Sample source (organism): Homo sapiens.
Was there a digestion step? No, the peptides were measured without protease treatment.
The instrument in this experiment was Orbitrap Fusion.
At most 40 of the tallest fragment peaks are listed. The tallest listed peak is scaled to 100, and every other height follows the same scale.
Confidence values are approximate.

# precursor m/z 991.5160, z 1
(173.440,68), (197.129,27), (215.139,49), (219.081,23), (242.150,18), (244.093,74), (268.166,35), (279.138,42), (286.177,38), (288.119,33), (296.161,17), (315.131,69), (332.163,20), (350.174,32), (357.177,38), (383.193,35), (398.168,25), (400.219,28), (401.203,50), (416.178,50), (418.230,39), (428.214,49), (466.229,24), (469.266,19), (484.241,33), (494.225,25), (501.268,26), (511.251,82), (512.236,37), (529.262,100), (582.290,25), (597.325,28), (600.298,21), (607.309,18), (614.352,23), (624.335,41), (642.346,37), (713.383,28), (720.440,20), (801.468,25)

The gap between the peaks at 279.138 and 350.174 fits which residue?
The distance between the peaks is 71.036, which fits the residue mass of alanine (A), 71.037.

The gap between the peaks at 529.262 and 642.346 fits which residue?
A residue mass of 113.084, that of leucine or isoleucine (L/I), matches the observed gap of 113.084.

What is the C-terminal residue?
Leucine or isoleucine, i.e. L/I.

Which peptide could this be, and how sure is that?
LTADQIAM[+15.9949]L
Assignment confidence: 99%

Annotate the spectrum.
279.138 = y2; 350.174 = y3; 215.139 = b2; 286.177 = b3; 401.203 = b4; 529.262 = b5; 642.346 = b6; 713.383 = b7; 332.163 = y3-H2O; 383.193 = b4-H2O; 511.251 = b5-H2O; 512.236 = b5-NH3; 624.335 = b6-H2O; 501.268 = a5; 614.352 = a6; 288.119 = internal TAD; 315.131 = internal ADQ; 357.177 = internal DQI; 416.178 = internal TADQ; 428.214 = internal ADQI

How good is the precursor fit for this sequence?
The computed m/z is 991.5129; the error is therefore +3.2 ppm.

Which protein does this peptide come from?
Cleavage stimulation factor subunit 2 (CSTF2, P33240), residues 547 to 555; it is shared, with other genes numbering 1.